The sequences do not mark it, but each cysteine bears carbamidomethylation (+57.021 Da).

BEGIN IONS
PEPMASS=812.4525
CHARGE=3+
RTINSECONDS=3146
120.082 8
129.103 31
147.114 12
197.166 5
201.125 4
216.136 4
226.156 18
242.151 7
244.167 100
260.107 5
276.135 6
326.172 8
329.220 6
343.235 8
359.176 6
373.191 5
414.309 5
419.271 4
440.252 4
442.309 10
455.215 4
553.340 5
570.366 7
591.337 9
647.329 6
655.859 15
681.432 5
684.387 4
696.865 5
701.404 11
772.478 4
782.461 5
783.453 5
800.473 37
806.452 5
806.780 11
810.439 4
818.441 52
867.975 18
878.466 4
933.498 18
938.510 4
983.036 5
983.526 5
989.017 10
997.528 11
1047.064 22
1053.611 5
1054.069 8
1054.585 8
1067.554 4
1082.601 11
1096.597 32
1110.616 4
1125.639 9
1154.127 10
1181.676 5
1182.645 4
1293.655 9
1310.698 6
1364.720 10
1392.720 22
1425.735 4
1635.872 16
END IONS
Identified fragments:
147.114: y1
244.167: y2
343.235: y3
681.432: y6
419.271: y7^2+
1053.611: y9
1181.676: y11
591.337: y11^2+
655.859: y12^2+
1425.735: y13
1635.872: y15
818.441: y15^2+
867.975: y16^2+
933.498: y17^2+
997.528: y18^2+
1054.069: y19^2+
1110.616: y20^2+
1154.127: y21^2+
216.136: b2
329.220: b3
442.309: b4
570.366: b5
701.404: b6
800.473: b7
1125.639: b10
983.036: b18^2+
1047.064: b19^2+
1096.597: b20^2+
129.103: y1-H2O
226.156: y2-H2O
989.017: y18-NH3^2+
553.340: b5-NH3
782.461: b7-H2O
783.453: b7-NH3
1364.720: b13-H2O
414.309: a4
772.478: a7
806.452: prec-H2O^3+
806.780: prec-NH3^3+
201.125: int SL
242.151: int LQ
260.107: int QM
326.172: int PLD
359.176: int QMV
373.191: int LQM
455.215: int PLDE
Match: KSLLQMVPLDEGASERPLQVPK, probability 99%
Modifications: none
Elemental formula: C107H183N29O33S
Calculated monoisotopic mass: 2434.3254 Da
Precursor error: +4.2 ppm
Explained intensity: 83%
Source protein: Inositol polyphosphate 5-phosphatase OCRL (OCRL, Q01968)
Protein's organism: Homo sapiens
Precursor neutral mass: 2434.336 Da

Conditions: Organism(s): Homo sapiens. Fragmentation was done with HCD.